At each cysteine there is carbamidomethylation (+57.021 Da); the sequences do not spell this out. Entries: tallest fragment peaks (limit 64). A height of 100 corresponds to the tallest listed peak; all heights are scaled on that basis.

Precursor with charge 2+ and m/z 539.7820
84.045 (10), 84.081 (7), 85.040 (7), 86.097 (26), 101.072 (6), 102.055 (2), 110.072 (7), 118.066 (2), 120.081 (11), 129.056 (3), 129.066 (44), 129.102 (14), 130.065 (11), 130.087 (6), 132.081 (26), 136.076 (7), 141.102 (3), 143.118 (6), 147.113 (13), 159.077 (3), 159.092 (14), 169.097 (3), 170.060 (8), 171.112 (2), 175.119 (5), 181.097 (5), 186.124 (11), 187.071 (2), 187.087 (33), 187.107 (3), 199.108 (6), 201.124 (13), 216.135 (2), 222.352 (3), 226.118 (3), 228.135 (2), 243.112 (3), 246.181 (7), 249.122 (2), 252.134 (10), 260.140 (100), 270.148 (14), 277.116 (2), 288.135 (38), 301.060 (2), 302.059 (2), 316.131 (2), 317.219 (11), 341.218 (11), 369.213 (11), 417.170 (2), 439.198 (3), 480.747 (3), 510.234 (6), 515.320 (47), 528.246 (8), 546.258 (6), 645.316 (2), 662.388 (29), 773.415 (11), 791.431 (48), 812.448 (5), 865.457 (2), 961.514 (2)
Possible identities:
#1 TWEFPTAVK (0.99)
Mods: none | Calculated mass: 1077.5495 Da | Precursor error: -0.0 ppm | Measured neutral mass: 1077.549 Da | Order taken from the database: T1-W2, P5-T6
Ions assigned:
84.045 10 E-H2O immonium
84.081 7 K-NH3 immonium
85.040 7 unassigned
86.097 26 unassigned
101.072 6 unassigned
102.055 2 E immonium
110.072 7 unassigned
118.066 2 unassigned
120.081 11 F immonium
129.056 3 unassigned
129.066 44 unassigned
129.102 14 y1-H2O
130.065 11 unassigned
130.087 6 y1-NH3
132.081 26 unassigned
136.076 7 unassigned
141.102 3 unassigned
143.118 6 internal AV-CO
147.113 13 y1
159.077 3 unassigned
159.092 14 W immonium
169.097 3 unassigned
170.060 8 unassigned
171.112 2 internal AV
175.119 5 unassigned
181.097 5 internal PT-H2O
186.124 11 unassigned
187.071 2 unassigned
187.087 33 unassigned
187.107 3 unassigned
199.108 6 internal PT
201.124 13 y4-NH3(2+)
216.135 2 unassigned
222.352 3 unassigned
226.118 3 unassigned
228.135 2 unassigned
243.112 3 unassigned
246.181 7 y2
249.122 2 internal EF-CO
252.134 10 unassigned
260.140 100 a2
270.148 14 unassigned
277.116 2 internal EF
288.135 38 b2
301.060 2 unassigned
302.059 2 unassigned
316.131 2 internal WE
317.219 11 y3
341.218 11 unassigned
369.213 11 internal PTAV
417.170 2 unassigned
439.198 3 unassigned
480.747 3 y8-NH3(2+)
510.234 6 unassigned
515.320 47 y5
528.246 8 unassigned
546.258 6 unassigned
645.316 2 unassigned
662.388 29 y6
773.415 11 y7-H2O
791.431 48 y7
812.448 5 unassigned
865.457 2 unassigned
961.514 2 unassigned

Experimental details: Source organism: Verticillium dahliae JR2. Sample conditions: strain: JR2; material: mycelium; medium: potato dextrose medium; time: 72 h growth; extract: GFP-Trap affinity pull-down. Enzyme: trypsin. The mass spectrometer was Q Exactive HF. The software merged each recognised isotope cluster into one peak at charge 1.